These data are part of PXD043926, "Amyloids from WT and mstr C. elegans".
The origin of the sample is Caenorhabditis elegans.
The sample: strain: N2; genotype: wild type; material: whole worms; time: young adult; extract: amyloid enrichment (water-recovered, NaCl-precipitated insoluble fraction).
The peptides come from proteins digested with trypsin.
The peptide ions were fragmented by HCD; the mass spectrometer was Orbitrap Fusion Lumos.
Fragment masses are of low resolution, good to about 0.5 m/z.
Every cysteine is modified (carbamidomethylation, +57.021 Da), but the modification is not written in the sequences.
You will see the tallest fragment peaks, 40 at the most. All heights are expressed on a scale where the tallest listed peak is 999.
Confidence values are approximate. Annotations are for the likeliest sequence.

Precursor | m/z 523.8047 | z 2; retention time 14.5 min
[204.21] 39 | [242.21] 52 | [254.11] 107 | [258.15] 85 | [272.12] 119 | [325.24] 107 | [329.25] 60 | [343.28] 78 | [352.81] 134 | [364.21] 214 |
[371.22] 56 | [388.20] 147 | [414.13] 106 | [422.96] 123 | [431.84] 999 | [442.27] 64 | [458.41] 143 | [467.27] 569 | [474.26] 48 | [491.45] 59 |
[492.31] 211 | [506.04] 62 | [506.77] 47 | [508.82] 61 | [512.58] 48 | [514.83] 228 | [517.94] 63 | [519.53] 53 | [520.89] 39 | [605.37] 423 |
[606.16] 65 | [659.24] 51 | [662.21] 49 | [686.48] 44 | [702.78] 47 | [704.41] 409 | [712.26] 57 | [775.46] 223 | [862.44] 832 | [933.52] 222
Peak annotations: 204.21 y2, 364.21 y3, 492.31 y4, 605.37 y5, 704.41 y6, 352.81 y6++, 775.46 y7, 388.20 y7++, 862.44 y8, 431.84 y8++, 933.52 y9, 467.27 y9++, 272.12 b3, 343.28 b4, 442.27 b5, 474.26 y4-H2O, 686.48 y6-H2O, 422.96 y8-H2O++, 458.41 y9-H2O++, 254.11 b3-H2O, 325.24 b4-H2O, 514.83 precursor-H2O++
Peptide candidates:
  LASAVLKCGK (high)
Elemental formula: C45H83N13O13S
Matched intensity: 84%
Backbone bonds with an ion: 8 of 9
Protein match: Large ribosomal subunit protein eL19 (rpl-19, O02639)
Measured neutral mass: 1045.595 Da
Order not fixed by the main ion series: G9-K10